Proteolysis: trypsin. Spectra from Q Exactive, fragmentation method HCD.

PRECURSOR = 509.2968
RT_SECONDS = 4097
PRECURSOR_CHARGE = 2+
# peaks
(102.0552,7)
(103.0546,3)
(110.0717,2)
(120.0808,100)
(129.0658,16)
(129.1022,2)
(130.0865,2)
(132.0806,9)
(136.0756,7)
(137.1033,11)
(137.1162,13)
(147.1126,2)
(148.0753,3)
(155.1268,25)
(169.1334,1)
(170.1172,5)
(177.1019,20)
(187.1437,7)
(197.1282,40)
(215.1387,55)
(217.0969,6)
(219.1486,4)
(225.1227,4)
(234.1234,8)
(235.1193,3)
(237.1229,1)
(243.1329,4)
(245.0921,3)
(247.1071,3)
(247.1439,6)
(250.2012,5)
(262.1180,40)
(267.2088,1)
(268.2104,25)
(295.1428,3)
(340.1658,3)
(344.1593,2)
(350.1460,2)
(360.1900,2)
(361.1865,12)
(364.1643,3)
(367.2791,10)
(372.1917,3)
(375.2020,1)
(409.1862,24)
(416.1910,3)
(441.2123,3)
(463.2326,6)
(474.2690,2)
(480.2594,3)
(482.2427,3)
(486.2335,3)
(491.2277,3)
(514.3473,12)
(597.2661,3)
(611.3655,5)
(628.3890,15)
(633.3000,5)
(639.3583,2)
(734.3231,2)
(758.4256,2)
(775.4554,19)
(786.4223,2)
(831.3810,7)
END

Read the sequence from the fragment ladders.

Precursor m/z 509.2968, charge 2+, neutral mass 1016.579 Da.

y ions, from the C-terminus, starting at water plus a proton (19.018):
y1 155.1268: +136.1090 = K(+8.01)
y2 268.2104: +113.0836 = L/I
y3 367.2791: +99.0687 = V
y4 514.3473: +147.0682 = F
y5 628.3890: +114.0417 = N
y6 775.4554: +147.0664 = F
MH+ - last y ion: 242.13 = possibly E + L/I, or K + N (order not shown)

Putting the steps together: {242.13}FNFVLK[Label:13C(6)15N(2)]. This is not a full sequence. L is written for L/I.

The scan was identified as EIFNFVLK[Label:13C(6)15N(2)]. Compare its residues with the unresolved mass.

The gap of 242.13 is EI, calculated 242.127.
The whole peptide comes to 1016.579 Da, against 1016.579 measured.

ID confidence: firm
Ion assignments:
ion	m/z
a1	102.0552
immonium F	120.0808
y1-H2O	137.1162
y1	155.1268
a2	215.1387
int. FV-CO	219.1486
b2-H2O	225.1227
int. FN-CO	234.1234
b2	243.1329
int. FV	247.1439
y2-H2O	250.2012
int. FN	262.1180
y2	268.2104
int. NFV	361.1865
y3	367.2791
b3-H2O	372.1917
int. IFN	375.2020
int. FNF	409.1862
int. NFVL	474.2690
b4-H2O	486.2335
y4	514.3473
y5-NH3	611.3655
y5	628.3890
b5-H2O	633.3000
y6-NH3	758.4256
y6	775.4554